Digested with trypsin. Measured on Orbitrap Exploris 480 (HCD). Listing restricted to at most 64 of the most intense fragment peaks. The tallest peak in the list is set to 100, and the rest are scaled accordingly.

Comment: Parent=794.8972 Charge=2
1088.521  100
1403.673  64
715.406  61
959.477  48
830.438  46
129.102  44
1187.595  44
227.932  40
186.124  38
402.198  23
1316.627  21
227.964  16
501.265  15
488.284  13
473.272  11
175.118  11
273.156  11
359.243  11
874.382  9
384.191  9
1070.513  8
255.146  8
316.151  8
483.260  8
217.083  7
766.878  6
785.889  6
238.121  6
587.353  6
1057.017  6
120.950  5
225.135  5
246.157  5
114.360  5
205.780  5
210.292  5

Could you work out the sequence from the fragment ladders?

The 2+ precursor ion, m/z 794.8972, has neutral mass 1587.780 Da.

y series read C-terminus first; origin at water plus a proton (19.018):
y1 175.118: +156.100 = R
y2 246.157: +71.039 = A
y3 359.243: +113.086 = L/I
y4 488.284: +129.041 = E
y5 587.353: +99.069 = V
y? 715.406: +128.053 = a gap (could be Q, or A + G, in either order)
y? 830.438: +115.032 = tentatively D
y? 959.477: +129.039 = E
y? 1088.521: +129.044 = E
y? 1187.595: +99.074 = V
y? 1316.627: +129.032 = E
y? 1403.673: +87.046 = S
Gap between the last y ion and the whole peptide (MH+): 185.11 = a gap (could be G + K, in either order)

The b ions, taken from the N-terminus, build up from a proton (1.007):
b2 186.124: +185.117 = a gap (could be G + K, in either order)
b3 273.156: +87.032 = S
b4 402.198: +129.042 = E
b5 501.265: +99.067 = V
b? 874.382: +373.117 = a gap, left open

These singly charged ions give only part of the sequence: [185.117 Da]SEVEE[115.032 Da][128.053 Da]VELAR. Any L could be I.

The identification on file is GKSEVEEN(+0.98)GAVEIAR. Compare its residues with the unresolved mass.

185.117 = GK (calculated 185.116)
115.032 = N(+0.98) (calculated 115.027)
128.053 = GA (calculated 128.059)
Peptide mass: 1587.774 Da (calculated).

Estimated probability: 99%
What each peak is:
175.118  y1
186.124  b2
217.083  internal SE
246.157  y2
255.146  b3-18
273.156  b3
316.151  internal SEV
359.243  y3
384.191  b4-18
402.198  b4
473.272  a5
483.260  b5-18
488.284  y4
501.265  b5
587.353  y5
715.406  y7
785.889  parent-18^2
830.438  y8
874.382  b8
959.477  y9
1070.513  y10-18
1088.521  y10
1187.595  y11
1316.627  y12
1403.673  y13